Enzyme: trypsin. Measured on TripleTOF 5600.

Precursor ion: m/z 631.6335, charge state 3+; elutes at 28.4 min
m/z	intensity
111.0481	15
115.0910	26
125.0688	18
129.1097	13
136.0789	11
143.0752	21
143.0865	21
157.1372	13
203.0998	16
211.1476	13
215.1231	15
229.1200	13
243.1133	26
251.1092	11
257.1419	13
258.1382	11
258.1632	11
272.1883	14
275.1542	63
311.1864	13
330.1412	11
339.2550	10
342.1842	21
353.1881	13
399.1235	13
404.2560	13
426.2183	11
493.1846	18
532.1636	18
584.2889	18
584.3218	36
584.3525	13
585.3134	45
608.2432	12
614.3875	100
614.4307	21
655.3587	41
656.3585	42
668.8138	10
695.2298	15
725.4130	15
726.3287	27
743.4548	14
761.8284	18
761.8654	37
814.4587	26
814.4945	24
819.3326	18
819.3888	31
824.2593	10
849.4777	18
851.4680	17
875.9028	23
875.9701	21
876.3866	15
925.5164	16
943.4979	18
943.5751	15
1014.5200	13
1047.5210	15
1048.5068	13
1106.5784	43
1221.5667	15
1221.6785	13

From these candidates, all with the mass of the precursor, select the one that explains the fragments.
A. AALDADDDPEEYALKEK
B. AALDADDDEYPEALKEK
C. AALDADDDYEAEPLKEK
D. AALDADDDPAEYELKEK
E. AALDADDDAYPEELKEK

Choice C (AALDADDDYEAEPLKEK). Counting the matched b and y ions gives 9 for A, 10 for B, 13 for C, 9 for D and 9 for E.

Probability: 99%
Identified fragments:
* 404.2560 = y3+
* 614.3875 = y5+
* 743.4548 = y6+
* 814.4587 = y7+
* 943.4979 = y8+
* 1106.5784 = y9+
* 1221.5667 = y10+
* 668.8138 = y11++
* 726.3287 = y12++
* 761.8654 = y13++
* 819.3888 = y14++
* 875.9028 = y15++
* 143.0865 = b2+
* 258.1382 = y2-H2O+
* 725.4130 = y6-H2O+
* 925.5164 = y8-H2O+
* 125.0688 = b2-H2O+
* 353.1881 = b4-H2O+
* 115.0910 = a2+